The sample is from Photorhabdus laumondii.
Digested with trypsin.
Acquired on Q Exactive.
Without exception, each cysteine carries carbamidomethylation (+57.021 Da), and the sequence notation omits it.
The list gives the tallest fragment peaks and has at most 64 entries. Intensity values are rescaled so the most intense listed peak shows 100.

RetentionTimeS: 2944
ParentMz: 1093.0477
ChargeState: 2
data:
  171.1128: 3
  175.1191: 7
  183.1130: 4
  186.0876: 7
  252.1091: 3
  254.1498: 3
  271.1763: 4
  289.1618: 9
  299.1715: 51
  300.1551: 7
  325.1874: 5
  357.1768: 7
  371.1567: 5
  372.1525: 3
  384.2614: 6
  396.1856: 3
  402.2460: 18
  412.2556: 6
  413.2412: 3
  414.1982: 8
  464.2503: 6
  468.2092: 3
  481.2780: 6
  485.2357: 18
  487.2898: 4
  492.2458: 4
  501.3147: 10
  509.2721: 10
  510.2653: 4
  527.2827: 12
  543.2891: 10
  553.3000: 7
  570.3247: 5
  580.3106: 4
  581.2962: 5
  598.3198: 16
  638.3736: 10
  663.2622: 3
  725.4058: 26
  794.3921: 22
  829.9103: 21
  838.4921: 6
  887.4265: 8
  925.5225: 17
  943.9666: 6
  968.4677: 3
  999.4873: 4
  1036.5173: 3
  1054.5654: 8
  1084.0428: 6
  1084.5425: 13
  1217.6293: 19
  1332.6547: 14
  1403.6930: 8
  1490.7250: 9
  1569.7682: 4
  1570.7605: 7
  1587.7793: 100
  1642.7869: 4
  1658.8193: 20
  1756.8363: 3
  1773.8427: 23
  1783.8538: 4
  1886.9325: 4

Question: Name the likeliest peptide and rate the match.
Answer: LGQIDAPSADYESISHVLNR
Match confidence: 0.99
Also possible: none found

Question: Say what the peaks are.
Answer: {"171.11": "b2", "175.12": "y1", "186.09": "internal GQ", "271.18": "a3", "289.16": "y2", "299.17": "b3", "300.16": "internal IDA", "357.18": "internal QID", "371.16": "internal DAPS", "384.26": "a4", "402.25": "y3", "412.26": "b4", "414.20": "internal GQID", "501.31": "y4", "509.27": "b5-H2O", "527.28": "b5", "570.32": "a6", "580.31": "b6-H2O", "581.30": "b6-NH3", "598.32": "b6", "638.37": "y5", "663.26": "internal PSADYE", "725.41": "y6", "794.39": "y14^2+", "829.91": "y15^2+", "838.49": "y7", "887.43": "y16^2+", "925.52": "y8", "943.97": "y17^2+", "968.47": "b10", "999.49": "y18-NH3^2+", "1054.57": "y9", "1084.04": "precursor-H2O^2+", "1084.54": "precursor-NH3^2+", "1217.63": "y10", "1332.65": "y11", "1403.69": "y12", "1490.73": "y13", "1569.77": "y14-H2O", "1570.76": "y14-NH3", "1587.78": "y14", "1658.82": "y15", "1773.84": "y16", "1783.85": "b17", "1886.93": "y17"}

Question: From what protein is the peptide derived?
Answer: Ferritin (ftnA, A0A6L9JW57), residues 70 to 89.

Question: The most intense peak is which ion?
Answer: m/z 1587.7793 is y14: the last 14 residues (PSADYESISHVLNR), charge 1+.